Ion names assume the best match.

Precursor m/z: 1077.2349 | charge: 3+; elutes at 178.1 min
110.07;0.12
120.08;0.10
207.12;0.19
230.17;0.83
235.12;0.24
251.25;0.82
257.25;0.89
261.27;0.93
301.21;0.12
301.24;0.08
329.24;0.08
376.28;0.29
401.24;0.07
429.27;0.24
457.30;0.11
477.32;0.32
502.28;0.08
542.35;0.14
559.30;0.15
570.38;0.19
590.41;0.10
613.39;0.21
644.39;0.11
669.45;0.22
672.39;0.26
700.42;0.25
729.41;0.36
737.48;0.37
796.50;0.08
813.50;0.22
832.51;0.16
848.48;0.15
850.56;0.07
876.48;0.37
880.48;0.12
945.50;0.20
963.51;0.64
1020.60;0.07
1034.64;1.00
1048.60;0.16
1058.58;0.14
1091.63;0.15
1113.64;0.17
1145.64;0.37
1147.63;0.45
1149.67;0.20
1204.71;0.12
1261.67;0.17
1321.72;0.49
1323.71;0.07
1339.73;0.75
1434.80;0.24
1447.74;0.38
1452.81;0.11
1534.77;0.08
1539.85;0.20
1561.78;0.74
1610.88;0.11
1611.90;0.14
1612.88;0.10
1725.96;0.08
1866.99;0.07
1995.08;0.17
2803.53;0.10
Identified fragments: y_1 +K[TMT6plex] 376.28, y_2 +T 477.32, y_3 +I 590.41, y_4 +F 737.48, y_5 +I 850.56, y_7 +PS 1034.64, y_8 +D 1149.67, y_10 +GD 1321.72, y_11 +I 1434.80, b_2 +[TMT6plex]-GN 401.24, b_3 +T 502.28, b_4 +G 559.30, b_5 +L 672.39, b_6 +G 729.41, b_7 +F 876.48, b_8 +S 963.51, b_10 +IA 1147.63, b_12 +GG 1261.67, b_14 +AD 1447.74, b_15 +N 1561.78, b_8-H2O 945.50, b_9-H2O 1058.58, a_5 644.39, a_7 848.48, internal PH-CO 207.12, internal PH 235.12, immonium H 110.07, immonium F 120.08, whole tag 230.17
Best candidate: [TMT6plex]-GNTGLGFSIAGGADNPHIGDDPSIFITK[TMT6plex] - 0.99
Modifications: a TMT 6/10/11-plex tag on the N-terminus and a TMT 6/10/11-plex tag on K28
Error: +0.2 ppm
Explained intensity: 53%
Backbone bonds with an ion: 20 of 27
Protein: Disks large protein 1 (MGAL_10B041582, A0A8B6ENN7)
Protein positions: 93-120
Measured neutral mass: 3228.683 Da
Order taken from the database: G1-N2, I9-A10, A13-D14, P16-H17, G19-D20, P22-S23
Probably mixed in: [TMT6plex]-AQLASLPETLQNQLLQR/2 at m/z 1076.62, with b_2 429.27, b_3 542.35, b_4 613.39, b_5 700.42, b_6 813.50, y_9 1113.64, y_11 1339.73, y_12 1452.81, y_13 1539.85, y_14 1610.88

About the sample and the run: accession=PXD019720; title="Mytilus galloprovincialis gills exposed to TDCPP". The sample was taken from Mytilus galloprovincialis. Recorded for this sample: run type: fraction series; material: gills; mixed conditions: control, solvent control (acetone) and TDCPP 10 µg/L at 7 and 28 days; extract: high pH reversed-phase peptide fraction; fraction: fraction 7. Proteins were digested with trypsin. Instrument for these spectra: LTQ Orbitrap Elite.